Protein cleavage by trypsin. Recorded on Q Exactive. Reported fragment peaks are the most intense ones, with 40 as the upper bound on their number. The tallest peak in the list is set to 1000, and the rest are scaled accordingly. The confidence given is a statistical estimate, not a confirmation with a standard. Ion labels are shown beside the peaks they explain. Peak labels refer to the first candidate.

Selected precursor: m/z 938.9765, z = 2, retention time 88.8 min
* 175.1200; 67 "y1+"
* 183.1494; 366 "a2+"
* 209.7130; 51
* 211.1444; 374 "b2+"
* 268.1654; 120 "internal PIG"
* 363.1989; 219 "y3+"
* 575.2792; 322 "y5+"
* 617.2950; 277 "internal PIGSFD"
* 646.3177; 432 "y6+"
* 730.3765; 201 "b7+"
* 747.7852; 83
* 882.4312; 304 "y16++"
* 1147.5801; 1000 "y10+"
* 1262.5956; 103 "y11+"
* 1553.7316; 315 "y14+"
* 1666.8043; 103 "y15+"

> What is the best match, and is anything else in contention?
{"IPIGSFDPQYIAPDSTR": "99%"}

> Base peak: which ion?
The ion observed at m/z 1147.5801 is y10+. It represents the last 10 residues (PQYIAPDSTR), charge 1+.

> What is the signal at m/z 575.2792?
What appears at m/z 575.2792 is y5+, namely the last 5 residues (PDSTR), charge 1+.